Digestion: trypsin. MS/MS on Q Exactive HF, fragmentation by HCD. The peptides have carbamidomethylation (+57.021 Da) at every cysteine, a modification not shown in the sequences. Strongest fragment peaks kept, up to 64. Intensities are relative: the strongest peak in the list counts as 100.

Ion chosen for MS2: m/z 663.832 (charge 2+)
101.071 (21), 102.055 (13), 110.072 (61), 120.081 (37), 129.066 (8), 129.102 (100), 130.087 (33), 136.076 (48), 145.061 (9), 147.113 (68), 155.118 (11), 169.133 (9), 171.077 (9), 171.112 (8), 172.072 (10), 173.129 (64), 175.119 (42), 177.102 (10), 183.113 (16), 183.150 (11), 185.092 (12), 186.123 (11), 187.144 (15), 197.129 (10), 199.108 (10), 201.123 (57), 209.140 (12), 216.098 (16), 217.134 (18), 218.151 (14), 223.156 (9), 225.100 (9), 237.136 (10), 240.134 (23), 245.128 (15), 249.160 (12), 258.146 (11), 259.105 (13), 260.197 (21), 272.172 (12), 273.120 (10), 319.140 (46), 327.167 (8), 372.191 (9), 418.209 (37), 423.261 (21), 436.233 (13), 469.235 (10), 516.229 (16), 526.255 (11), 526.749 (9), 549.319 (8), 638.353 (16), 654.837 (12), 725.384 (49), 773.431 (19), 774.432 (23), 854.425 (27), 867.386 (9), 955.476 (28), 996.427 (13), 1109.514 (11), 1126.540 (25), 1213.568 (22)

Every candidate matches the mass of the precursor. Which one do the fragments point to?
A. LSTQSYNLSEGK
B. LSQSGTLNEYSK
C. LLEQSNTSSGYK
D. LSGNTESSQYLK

Option D.

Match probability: 99%
Fragment assignments: 129.10 (y(1)-H2O), 147.11 (y(1)), 173.13 (a(2)), 201.12 (b(2)), 725.38 (y(6)), 136.08 (imm(Y)), 130.09 (y(1)-NH3), 955.48 (y(8)), 854.43 (y(7)), 1126.54 (y(10)), 240.13 (b(3)-H2O), 1213.57 (y(11)), 260.20 (y(2)), 423.26 (y(3)), 101.07 (imm(Q)), 183.11 (b(2)-H2O), 638.35 (y(5)), 216.10 (int. NT), 102.06 (imm(E)), 259.11 (int. SGN), 526.26 (y(9)-H2O(2+)), 1109.51 (y(10)-NH3), 258.15 (b(3)), 273.12 (int. GNT), 172.07 (int. GN), 469.24 (y(8)-H2O(2+)), 145.06 (int. SG), 526.75 (y(9)-NH3(2+)), 372.19 (b(4))